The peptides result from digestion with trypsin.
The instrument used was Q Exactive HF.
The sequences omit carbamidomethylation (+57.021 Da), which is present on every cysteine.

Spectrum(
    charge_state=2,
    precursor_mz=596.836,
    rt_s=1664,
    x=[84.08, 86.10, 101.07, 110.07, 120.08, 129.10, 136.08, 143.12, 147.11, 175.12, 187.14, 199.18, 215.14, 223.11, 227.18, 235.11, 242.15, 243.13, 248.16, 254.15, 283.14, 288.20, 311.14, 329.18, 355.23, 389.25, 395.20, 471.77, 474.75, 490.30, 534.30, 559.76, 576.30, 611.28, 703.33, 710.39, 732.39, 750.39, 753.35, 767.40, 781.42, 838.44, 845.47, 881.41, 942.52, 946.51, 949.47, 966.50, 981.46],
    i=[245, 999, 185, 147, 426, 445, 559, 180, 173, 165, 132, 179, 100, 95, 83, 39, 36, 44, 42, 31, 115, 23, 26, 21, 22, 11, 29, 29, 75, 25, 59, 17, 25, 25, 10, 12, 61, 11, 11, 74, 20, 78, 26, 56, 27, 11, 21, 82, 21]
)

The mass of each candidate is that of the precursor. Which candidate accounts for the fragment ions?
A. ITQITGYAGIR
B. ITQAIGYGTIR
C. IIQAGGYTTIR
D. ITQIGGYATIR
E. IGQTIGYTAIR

Candidate C, IIQAGGYTTIR. The number of matched b and y ions is 3 for A, 4 for B, 10 for C, 4 for D and 2 for E.

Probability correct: 0.99
Fragment assignments:
L/I immonium	86.10
Y immonium	136.08
Q immonium	101.07
a(2)	199.18
y(1)	175.12
TI-CO internal	187.14
TI internal	215.14
b(2)	227.18
y(9)	966.50
y(8)	838.44
y(9)-H2O++	474.75
y(7)	767.40
IQ internal	242.15
y(4)	490.30
y(2)	288.20
b(3)	355.23
y(9)-NH3	949.47
y(6)	710.39
y(3)	389.25